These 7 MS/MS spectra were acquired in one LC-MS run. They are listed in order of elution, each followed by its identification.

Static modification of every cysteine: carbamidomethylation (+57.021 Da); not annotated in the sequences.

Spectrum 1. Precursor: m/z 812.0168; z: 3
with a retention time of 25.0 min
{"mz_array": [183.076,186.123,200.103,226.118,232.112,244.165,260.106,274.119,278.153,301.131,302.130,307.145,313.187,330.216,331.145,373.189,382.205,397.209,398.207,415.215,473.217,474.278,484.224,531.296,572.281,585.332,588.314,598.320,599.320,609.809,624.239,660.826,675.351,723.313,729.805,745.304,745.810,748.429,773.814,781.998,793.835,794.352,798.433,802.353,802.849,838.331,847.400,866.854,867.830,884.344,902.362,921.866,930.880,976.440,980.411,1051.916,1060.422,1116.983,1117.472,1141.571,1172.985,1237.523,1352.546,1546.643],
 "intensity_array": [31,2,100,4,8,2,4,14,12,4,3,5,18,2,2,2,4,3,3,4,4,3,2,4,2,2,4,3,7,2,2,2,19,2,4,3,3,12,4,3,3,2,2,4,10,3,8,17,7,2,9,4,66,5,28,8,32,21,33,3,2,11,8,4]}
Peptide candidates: {"AQICVGAGEGHDTCEGDSGGPVMK via the M+2 peak": "99%"}
Modifications: only the fixed ones; Theoretical neutral mass: 2431.0202 Da; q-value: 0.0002; Protein match: Peptidase S1 domain-containing protein (PSYICH_LOCUS5028, A0A9P0G6S8); Location: 184-207
What each peak is:
* 200.103 = b2
* 930.880 = y19^2+
* 1060.422 = y21^2+
* 183.076 = b2-17
* 980.411 = y20^2+
* 1116.983 = y22^2+
* 675.351 = y7
* 313.187 = b3
* 866.854 = y17^2+
* 278.153 = y2
* 1237.523 = y12
* 902.362 = y18^2+
* 1051.916 = y21-17^2+
* 847.400 = y9
* 232.112 = int CV-28
* 1352.546 = y13
* 976.440 = y10
* 773.814 = y15^2+
* 473.217 = b4
* 588.314 = y6
* 531.296 = y5
* 260.106 = int CV
* 921.866 = y19-18^2+
* 1546.643 = y15
* 745.810 = y14^2+ 13C
* 474.278 = y4
* 838.331 = y16^2+
* 745.304 = y14^2+
* 373.189 = int ICV
* 572.281 = b5

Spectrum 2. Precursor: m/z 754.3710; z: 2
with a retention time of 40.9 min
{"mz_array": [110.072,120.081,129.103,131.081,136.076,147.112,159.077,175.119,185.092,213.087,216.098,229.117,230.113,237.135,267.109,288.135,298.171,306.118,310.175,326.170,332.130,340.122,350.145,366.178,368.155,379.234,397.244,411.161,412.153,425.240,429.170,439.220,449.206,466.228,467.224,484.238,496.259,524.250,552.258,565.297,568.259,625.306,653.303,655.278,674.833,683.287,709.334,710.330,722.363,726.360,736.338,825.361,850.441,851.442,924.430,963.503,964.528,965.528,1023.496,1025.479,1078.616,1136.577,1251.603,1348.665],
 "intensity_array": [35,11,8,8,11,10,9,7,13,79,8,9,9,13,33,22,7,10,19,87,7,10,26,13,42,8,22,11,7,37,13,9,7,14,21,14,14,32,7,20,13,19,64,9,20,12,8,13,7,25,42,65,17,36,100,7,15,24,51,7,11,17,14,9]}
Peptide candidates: {"GTPDLVVAADEEYK via the M+1 peak": "99%"}
Modifications: none; Theoretical neutral mass: 1505.7250 Da; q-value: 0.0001; Protein match: acetyl-CoA C-acetyltransferase (PSYICH_LOCUS9328, A0A9P0CYT3); Location: 227-240
What each peak is:
* 924.430 = y8
* 326.170 = int PDL
* 825.361 = y7
* 1023.496 = y9
* 425.240 = int PDLV
* 674.833 = y12^2+
* 565.297 = b6-18
* 310.175 = y2
* 1136.577 = y10
* 1251.603 = y11
* 466.228 = b5-18
* 484.238 = b5
* 568.259 = y4
* 683.287 = y5
* 136.076 = immonium Y
* 147.112 = y1
* 1348.665 = y12
* 159.077 = b2
* 439.220 = y3
* 129.103 = y1-18
* 131.081 = a2

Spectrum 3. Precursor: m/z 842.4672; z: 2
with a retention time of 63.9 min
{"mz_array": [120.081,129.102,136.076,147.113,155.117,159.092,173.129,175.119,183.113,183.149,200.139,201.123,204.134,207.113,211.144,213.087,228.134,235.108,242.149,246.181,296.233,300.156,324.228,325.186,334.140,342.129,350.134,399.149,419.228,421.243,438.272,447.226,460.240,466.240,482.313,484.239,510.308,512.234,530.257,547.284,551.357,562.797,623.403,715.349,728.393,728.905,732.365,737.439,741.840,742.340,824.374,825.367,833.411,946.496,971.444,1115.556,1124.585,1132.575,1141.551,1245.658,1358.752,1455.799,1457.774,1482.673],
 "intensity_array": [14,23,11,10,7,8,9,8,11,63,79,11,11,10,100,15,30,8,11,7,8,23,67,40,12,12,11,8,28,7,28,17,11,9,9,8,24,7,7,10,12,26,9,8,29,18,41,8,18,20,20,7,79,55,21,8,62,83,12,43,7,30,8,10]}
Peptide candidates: {"NLPIIWITGQQNTGK via the M+1 peak": "99%"}
Modifications: none; Theoretical neutral mass: 1681.9152 Da; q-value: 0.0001; Protein match: Adenylate kinase (PSYICH_LOCUS9111, A0A9P0CV21); Location: 27-41
What each peak is:
* 211.144 = int LP
* 1132.575 = y10
* 833.411 = y8
* 200.139 = a2
* 324.228 = int LPI
* 183.149 = int LP-28
* 946.496 = y9
* 1245.658 = y11
* 732.365 = y7
* 325.186 = b3
* 228.134 = b2
* 1455.799 = y13
* 419.228 = y4
* 438.272 = b4
* 510.308 = int PIIW
* 129.102 = y1-18
* 551.357 = b5
* 204.134 = y2
* 547.284 = y5
* 147.113 = y1
* 1115.556 = y10-17
* 159.092 = immonium W
* 737.439 = b6
* 1358.752 = y12
* 421.243 = b4-17
* 530.257 = y5-17

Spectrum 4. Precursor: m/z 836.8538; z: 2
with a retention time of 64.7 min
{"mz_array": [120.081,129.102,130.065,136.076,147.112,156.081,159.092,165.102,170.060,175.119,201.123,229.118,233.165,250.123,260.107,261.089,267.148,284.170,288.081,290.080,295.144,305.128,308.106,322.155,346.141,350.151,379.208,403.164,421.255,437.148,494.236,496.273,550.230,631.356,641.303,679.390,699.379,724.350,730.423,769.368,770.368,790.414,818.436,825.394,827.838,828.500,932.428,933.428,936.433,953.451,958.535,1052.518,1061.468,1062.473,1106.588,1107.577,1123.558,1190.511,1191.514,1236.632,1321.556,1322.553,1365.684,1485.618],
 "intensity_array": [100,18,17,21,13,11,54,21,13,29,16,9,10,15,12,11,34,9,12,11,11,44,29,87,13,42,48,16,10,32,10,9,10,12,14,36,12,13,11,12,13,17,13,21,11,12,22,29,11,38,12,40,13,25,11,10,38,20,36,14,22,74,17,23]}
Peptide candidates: {"WYMEEYQFDGFR via the M+2 peak": "99%"}
Modifications: none; Theoretical neutral mass: 1669.6871 Da; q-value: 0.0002; Protein match: 1,4-alpha-glucan branching enzyme (PSYICH_LOCUS12677, A0A9P0GJT3); Location: 338-349
What each peak is:
* 120.081 = immonium F
* 322.155 = a2
* 1322.553 = y10 13C
* 159.092 = immonium W
* 379.208 = y3
* 350.151 = b2
* 1191.514 = y9 13C
* 933.428 = y7 13C
* 175.119 = y1
* 1062.473 = y8 13C
* 1321.556 = y10
* 932.428 = y7
* 136.076 = immonium Y
* 1190.511 = y9
* 641.303 = y5
* 770.368 = y6 13C
* 1061.468 = y8
* 769.368 = y6
* 494.236 = y4

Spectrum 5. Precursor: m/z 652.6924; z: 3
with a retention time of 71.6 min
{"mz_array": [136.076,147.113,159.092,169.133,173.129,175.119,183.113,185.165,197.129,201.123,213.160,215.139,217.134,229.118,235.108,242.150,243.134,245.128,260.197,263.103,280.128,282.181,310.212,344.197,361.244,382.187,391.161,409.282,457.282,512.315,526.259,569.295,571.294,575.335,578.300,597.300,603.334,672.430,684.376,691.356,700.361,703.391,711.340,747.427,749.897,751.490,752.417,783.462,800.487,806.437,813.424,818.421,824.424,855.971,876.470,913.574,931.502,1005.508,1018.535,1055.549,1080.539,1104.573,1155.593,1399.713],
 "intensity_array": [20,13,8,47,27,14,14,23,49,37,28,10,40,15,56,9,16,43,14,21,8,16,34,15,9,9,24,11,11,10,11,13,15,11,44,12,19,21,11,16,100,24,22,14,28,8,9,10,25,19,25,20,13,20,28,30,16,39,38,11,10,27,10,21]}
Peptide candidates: {"FPVLVPFHSLDQGMLVR via the M+1 peak": "99%"}
Modifications: none; Theoretical neutral mass: 1954.0499 Da; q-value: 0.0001; Protein match: ClpX-type ZB domain-containing protein (PSYICH_LOCUS1480, A0A9P0CI10); Location: 460-476
What each peak is:
* 700.361 = y12^2+
* 578.300 = y10^2+
* 245.128 = b2
* 217.134 = a2
* 1018.535 = y9
* 310.212 = int PVL
* 749.897 = y13^2+
* 703.391 = y6
* 1399.713 = y12
* 855.971 = y15^2+
* 818.421 = y7
* 806.437 = y14^2+
* 603.334 = y16^3+
* 931.502 = y8
* 691.356 = y12-18^2+
* 344.197 = b3
* 175.119 = y1
* 569.295 = y10-18^2+
* 457.282 = b4
* 575.335 = y5
* 409.282 = int PVLV
* 1155.593 = y10
* 382.187 = int PFH

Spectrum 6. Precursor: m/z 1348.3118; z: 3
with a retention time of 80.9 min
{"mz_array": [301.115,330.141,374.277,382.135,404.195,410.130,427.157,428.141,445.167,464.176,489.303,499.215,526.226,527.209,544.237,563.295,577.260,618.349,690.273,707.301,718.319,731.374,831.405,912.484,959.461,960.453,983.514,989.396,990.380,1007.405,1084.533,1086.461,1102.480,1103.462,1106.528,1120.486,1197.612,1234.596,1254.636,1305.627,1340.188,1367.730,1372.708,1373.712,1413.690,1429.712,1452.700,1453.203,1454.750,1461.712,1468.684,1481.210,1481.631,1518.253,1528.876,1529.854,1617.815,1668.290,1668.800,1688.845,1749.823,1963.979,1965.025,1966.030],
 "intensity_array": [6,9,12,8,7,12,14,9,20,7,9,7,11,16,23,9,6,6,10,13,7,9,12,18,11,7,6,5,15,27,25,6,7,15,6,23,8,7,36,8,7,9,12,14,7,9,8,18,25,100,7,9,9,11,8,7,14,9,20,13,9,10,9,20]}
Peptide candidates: {"SGNADVYGNEIPGGQYTNLQFQAYSLGLGDFFEDVKK via the M+1 peak": "99%"}
Modifications: none; Theoretical neutral mass: 4040.9068 Da; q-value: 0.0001; Protein match: Pyruvate carboxylase (PSYICH_LOCUS11609, A0A9P0CYZ9); Location: 862-898
What each peak is:
* 1461.712 = y26^2+
* 1254.636 = y11
* 1007.405 = b10
* 1454.750 = y13
* 1084.533 = y9
* 1120.486 = b11
* 544.237 = b6
* 445.167 = b5
* 912.484 = y7
* 1453.203 = y26-17^2+
* 527.209 = b6-17
* 990.380 = b10-17
* 1103.462 = b11-17
* 427.157 = b5-18
* 1617.815 = y14
* 1688.845 = y15
* 707.301 = b7
* 374.277 = y3
* 1518.253 = y27^2+
* 526.226 = b6-18
* 690.273 = b7-17
* 1963.979 = y17
* 1367.730 = y12
* 428.141 = b5-17
* 330.141 = b4
* 1749.823 = y31^2+
* 489.303 = y4
* 1197.612 = y10
* 1452.700 = y26-18^2+
* 464.176 = int YGNE
* 404.195 = int QFQ
* 1102.480 = b11-18
* 301.115 = int NAD
* 618.349 = y5
* 989.396 = b10-18

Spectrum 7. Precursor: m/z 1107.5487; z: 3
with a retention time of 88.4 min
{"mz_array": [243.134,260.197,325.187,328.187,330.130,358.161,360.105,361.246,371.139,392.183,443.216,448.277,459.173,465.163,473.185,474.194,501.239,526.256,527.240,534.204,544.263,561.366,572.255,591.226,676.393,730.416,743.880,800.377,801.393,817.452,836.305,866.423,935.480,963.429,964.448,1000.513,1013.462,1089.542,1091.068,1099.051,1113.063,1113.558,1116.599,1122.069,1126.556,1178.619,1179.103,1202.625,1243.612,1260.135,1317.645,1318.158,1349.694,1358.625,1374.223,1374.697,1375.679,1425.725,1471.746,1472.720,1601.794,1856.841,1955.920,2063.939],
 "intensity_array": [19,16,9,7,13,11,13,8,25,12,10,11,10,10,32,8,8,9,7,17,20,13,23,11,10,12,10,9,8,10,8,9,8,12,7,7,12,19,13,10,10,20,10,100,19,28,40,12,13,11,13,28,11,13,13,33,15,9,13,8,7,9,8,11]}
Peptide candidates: {"LEDDVLDYLPNLSNFVLDHSEVDDISTLK via the M+2 peak": "99%"}
Modifications: none; Theoretical neutral mass: 3317.6191 Da; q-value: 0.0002; Protein match: TIR domain-containing protein (PSYICH_LOCUS14673, A0A9P0D9L3); Location: 153-181
What each peak is:
* 1122.069 = y20^2+
* 473.185 = b4
* 1318.158 = y23^2+ 13C
* 1178.619 = y21^2+
* 572.255 = b5
* 1113.558 = y20-17^2+
* 544.263 = a5
* 243.134 = b2
* 1089.542 = y10-17
* 260.197 = y2
* 1471.746 = y13
* 1317.645 = y23^2+
* 330.130 = int DDV
* 1358.625 = y12
* 1243.612 = y11
* 561.366 = y5
* 360.105 = int EDD
* 963.429 = b8
* 392.183 = int LDY
* 358.161 = b3
* 448.277 = y4
* 1260.135 = y22^2+
* 459.173 = int EDDV
* 1113.063 = y20-18^2+
* 443.216 = int DDVL
* 676.393 = y6
* 325.187 = int LPN
* 800.377 = b7
* 1472.720 = y26-17^2+
* 361.246 = y3
* 1601.794 = b14
* 328.187 = int DVL

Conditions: Material from Psylliodes chrysocephalus was analysed. The sample: material: whole body, adult females (pool of 4). Enzyme used for proteolysis: trypsin. These are HCD spectra acquired on Q Exactive.